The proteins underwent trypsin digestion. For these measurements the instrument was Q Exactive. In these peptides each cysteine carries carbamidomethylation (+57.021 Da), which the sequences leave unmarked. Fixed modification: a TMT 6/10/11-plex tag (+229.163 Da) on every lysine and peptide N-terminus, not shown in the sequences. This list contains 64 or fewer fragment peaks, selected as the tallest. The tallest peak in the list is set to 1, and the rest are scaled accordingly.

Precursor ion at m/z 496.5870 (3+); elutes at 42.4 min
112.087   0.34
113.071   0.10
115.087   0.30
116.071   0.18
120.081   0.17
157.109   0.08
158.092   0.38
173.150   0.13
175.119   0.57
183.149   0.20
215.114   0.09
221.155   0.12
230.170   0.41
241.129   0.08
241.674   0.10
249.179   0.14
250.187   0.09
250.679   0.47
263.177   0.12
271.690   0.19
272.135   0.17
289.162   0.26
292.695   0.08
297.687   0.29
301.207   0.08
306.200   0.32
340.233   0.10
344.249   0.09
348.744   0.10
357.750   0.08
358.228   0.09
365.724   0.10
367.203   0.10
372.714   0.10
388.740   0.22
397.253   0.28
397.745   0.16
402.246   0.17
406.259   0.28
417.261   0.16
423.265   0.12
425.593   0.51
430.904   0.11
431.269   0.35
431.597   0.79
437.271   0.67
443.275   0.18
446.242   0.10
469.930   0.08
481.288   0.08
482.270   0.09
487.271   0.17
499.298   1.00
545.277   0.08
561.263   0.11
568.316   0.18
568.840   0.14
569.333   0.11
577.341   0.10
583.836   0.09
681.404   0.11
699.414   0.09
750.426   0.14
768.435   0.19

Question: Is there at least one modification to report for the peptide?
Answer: Yes. Modification list: phosphorylation on S3 and phosphorylation on S5.

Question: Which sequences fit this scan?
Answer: RRS(ph)LS(ph)PLGGR (confident)

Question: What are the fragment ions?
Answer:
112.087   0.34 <immonium R-NH3>
113.071   0.10 <unassigned>
115.087   0.30 <unassigned>
116.071   0.18 <unassigned>
120.081   0.17 <unassigned>
157.109   0.08 <y1-H2O>
158.092   0.38 <y1-NH3>
173.150   0.13 <unassigned>
175.119   0.57 <y1>
183.149   0.20 <unassigned>
215.114   0.09 <y2-NH3>
221.155   0.12 <unassigned>
230.170   0.41 <cleaved tag>
241.129   0.08 <unassigned>
241.674   0.10 <unassigned>
249.179   0.14 <unassigned>
250.187   0.09 <unassigned>
250.679   0.47 <unassigned>
263.177   0.12 <b2-NH3^2>
271.690   0.19 <b2^2>
272.135   0.17 <y3-NH3>
289.162   0.26 <y3>
292.695   0.08 <unassigned>
297.687   0.29 <unassigned>
301.207   0.08 <unassigned>
306.200   0.32 <b3-H3PO4^2>
340.233   0.10 <unassigned>
344.249   0.09 <unassigned>
348.744   0.10 <unassigned>
357.750   0.08 <unassigned>
358.228   0.09 <unassigned>
365.724   0.10 <unassigned>
367.203   0.10 <unassigned>
372.714   0.10 <unassigned>
388.740   0.22 <unassigned>
397.253   0.28 <unassigned>
397.745   0.16 <unassigned>
402.246   0.17 <y4>
406.259   0.28 <unassigned>
417.261   0.16 <unassigned>
423.265   0.12 <unassigned>
425.593   0.51 <unassigned>
430.904   0.11 <unassigned>
431.269   0.35 <unassigned>
431.597   0.79 <unassigned>
437.271   0.67 <unassigned>
443.275   0.18 <unassigned>
446.242   0.10 <b5-H3PO4^2>
469.930   0.08 <unassigned>
481.288   0.08 <unassigned>
482.270   0.09 <y5-NH3>
487.271   0.17 <unassigned>
499.298   1.00 <y5>
545.277   0.08 <unassigned>
561.263   0.11 <unassigned>
568.316   0.18 <y6-H3PO4>
568.840   0.14 <unassigned>
569.333   0.11 <unassigned>
577.341   0.10 <unassigned>
583.836   0.09 <unassigned>
681.404   0.11 <y7-H3PO4>
699.414   0.09 <unassigned>
750.426   0.14 <unassigned>
768.435   0.19 <unassigned>

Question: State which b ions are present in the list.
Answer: b2.

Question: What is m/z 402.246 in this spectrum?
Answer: Ion y4 is the peak at m/z 402.246: the last 4 residues (LGGR), charge 1+.

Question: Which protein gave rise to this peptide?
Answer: Cyclin-dependent kinase 13 (CDK13, Q14004), residues 313 to 322.

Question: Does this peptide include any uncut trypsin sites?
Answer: 2 missed: after R1 and R2.